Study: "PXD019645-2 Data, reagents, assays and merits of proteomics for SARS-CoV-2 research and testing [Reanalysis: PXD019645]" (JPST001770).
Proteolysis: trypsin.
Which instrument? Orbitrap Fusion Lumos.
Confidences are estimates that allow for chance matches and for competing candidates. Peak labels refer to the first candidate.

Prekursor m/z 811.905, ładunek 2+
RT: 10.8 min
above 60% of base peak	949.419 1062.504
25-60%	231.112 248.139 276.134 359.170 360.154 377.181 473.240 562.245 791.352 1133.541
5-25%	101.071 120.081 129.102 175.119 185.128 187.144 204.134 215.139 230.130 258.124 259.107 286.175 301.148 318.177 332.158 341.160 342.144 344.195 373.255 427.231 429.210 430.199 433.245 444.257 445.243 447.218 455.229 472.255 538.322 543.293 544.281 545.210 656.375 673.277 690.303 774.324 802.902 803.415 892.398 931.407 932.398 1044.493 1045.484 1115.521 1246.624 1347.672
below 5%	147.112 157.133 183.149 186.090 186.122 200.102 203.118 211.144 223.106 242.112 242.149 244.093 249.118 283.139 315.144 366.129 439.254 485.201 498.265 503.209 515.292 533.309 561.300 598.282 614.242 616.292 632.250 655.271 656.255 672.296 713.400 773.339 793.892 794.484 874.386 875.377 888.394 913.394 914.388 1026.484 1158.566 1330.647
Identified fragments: 147.112 (y1 +K), 204.134 (y2 +G), 318.177 (y3 +N), 447.218 (y4 +E), 562.245 (y5 +D), 690.303 (y6 +Q), 791.352 (y7 +T), 892.398 (y8 +T), 949.419 (y9 +G), 1062.504 (y10 +L), 1133.541 (y11 +A), 1246.624 (y12 +L), 1347.672 (y13 +T), 276.134 (b2 +QF), 377.181 (b3 +T), 561.300 (b5 +LA), 129.102 (y1-18), 186.122 (y2-18), 301.148 (y3-17), 429.210 (y4-18), 672.296 (y6-18), 673.277 (y6-17), 773.339 (y7-18), 774.324 (y7-17), 874.386 (y8-18), 875.377 (y8-17), 931.407 (y9-18), 932.398 (y9-17), 1044.493 (y10-18), 1045.484 (y10-17), 1115.521 (y11-18), 1330.647 (y13-17), 258.124 (b2-18), 259.107 (b2-17), 359.170 (b3-18), 360.154 (b3-17), 472.255 (b4-18), 473.240 (b4-17), 543.293 (b5-18), 544.281 (b5-17), 656.375 (b6-18), 713.400 (b7-18), 1158.566 (b11-18), 101.071 (a1), 248.139 (a2), 533.309 (a5), 802.902 (prec-18^2), 157.133 (internal LA-28), 185.128 (internal LA), 187.144 (internal TL-28), 215.139 (internal TL), 242.149 (internal ALG), 244.093 (internal QD), 286.175 (internal TLA), 433.245 (internal FTLA), 120.081 (imm. F)
Sequence: QFTLALGTTQDENGK (0.99)
Modifications: none
Elemental formula: C69H111N19O26
Share of listed intensity explained: 77%
Bonds covered: 13 of 14
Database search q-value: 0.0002
Stretches of unproven order: Q1-F2